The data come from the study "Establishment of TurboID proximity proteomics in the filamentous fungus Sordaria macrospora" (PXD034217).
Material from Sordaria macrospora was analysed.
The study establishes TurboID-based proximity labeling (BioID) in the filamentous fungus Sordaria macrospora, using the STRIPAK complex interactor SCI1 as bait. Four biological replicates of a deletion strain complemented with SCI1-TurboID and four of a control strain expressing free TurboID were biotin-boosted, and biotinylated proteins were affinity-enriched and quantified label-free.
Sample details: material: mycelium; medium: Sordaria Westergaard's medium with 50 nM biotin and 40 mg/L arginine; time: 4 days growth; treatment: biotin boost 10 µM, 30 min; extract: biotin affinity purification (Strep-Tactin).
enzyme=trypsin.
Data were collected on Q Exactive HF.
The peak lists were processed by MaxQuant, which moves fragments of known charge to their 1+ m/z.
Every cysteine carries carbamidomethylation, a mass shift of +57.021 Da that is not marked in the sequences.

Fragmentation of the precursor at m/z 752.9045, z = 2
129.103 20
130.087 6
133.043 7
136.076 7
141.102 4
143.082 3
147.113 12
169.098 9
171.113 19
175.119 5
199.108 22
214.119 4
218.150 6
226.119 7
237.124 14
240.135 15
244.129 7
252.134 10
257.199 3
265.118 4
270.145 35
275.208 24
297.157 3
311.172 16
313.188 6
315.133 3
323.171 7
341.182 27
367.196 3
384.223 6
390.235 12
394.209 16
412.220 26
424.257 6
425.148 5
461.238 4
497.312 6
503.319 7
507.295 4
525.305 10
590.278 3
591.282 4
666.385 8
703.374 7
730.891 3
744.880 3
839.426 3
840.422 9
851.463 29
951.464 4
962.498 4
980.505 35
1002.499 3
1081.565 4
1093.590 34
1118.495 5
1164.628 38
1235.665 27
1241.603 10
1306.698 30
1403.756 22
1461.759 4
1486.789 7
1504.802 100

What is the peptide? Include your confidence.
{"TPAAAIEGQYIDKK": "99%"}

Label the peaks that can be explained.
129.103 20 y1-H2O+
130.087 6 y1-NH3+
133.043 7 ?
136.076 7 immonium Y
141.102 4 int. PA-CO
143.082 3 int. AA
147.113 12 y1+
169.098 9 int. PA
171.113 19 a2+
175.119 5 ?
199.108 22 b2+
214.119 4 int. AAA
218.150 6 ?
226.119 7 ?
237.124 14 ?
240.135 15 int. PAA
244.129 7 int. DK
252.134 10 b3-H2O+
257.199 3 y2-H2O+
265.118 4 ?
270.145 35 b3+
275.208 24 y2+
297.157 3 ?
311.172 16 int. PAAA
313.188 6 a4+
315.133 3 int. EGQ
323.171 7 b4-H2O+
341.182 27 b4+
367.196 3 ?
384.223 6 a5+
390.235 12 y3+
394.209 16 b5-H2O+
412.220 26 b5+
424.257 6 int. PAAAI
425.148 5 ?
461.238 4 ?
497.312 6 a6+
503.319 7 y4+
507.295 4 b6-H2O+
525.305 10 b6+
590.278 3 ?
591.282 4 ?
666.385 8 y5+
703.374 7 ?
730.891 3 ?
744.880 3 ?
839.426 3 b9+
840.422 9 ?
851.463 29 y7+
951.464 4 ?
962.498 4 y8-H2O+
980.505 35 y8+
1002.499 3 b10+
1081.565 4 ?
1093.590 34 y9+
1118.495 5 ?
1164.628 38 y10+
1235.665 27 y11+
1241.603 10 ?
1306.698 30 y12+
1403.756 22 y13+
1461.759 4 ?
1486.789 7 ?
1504.802 100 p+

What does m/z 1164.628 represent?
m/z 1164.628 corresponds to y10+, i.e. the last 10 residues (AIEGQYIDKK), charge 1+.

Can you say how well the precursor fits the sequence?
We calculate m/z 752.9039, so the error is +0.8 ppm.